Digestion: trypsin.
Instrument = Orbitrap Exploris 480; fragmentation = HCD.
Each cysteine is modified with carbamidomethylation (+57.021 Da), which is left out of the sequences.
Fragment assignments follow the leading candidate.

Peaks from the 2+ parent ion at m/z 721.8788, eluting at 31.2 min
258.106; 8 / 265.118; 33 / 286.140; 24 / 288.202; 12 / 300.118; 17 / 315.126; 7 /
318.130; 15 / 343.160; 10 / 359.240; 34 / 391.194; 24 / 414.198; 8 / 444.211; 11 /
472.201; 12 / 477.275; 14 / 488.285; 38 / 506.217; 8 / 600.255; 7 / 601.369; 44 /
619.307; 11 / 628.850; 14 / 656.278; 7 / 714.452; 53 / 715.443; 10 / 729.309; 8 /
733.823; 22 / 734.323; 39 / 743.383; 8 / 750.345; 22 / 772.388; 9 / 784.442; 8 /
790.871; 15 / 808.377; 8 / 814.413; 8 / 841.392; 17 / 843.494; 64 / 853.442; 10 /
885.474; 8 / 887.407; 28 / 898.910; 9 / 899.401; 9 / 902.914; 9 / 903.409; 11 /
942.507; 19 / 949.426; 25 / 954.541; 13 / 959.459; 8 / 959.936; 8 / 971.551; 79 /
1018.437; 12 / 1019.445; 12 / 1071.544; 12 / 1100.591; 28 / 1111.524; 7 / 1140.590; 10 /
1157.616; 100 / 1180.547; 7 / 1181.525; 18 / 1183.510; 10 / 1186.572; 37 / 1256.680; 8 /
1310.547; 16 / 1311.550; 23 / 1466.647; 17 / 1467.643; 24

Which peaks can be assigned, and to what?
258.106 is int(EQ); 286.140 is b3; 288.202 is y2; 343.160 is b4; 359.240 is y3; 414.198 is int(VGEQ); 444.211 is a5; 472.201 is b5; 477.275 is y8-18(2+); 488.285 is y4; 600.255 is b6; 601.369 is y5; 628.850 is y11(2+); 714.452 is y6; 729.309 is b7; 843.494 is y7; 954.541 is y8-17; 971.551 is y8; 1100.591 is y9; 1140.590 is y10-17; 1157.616 is y10; 1256.680 is y11

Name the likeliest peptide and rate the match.
ADVGEQELLEALR (99%)

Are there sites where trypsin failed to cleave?
No missed sites.

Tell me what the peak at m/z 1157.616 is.
What appears at m/z 1157.616 is y10, namely the last 10 residues (GEQELLEALR), charge 1+.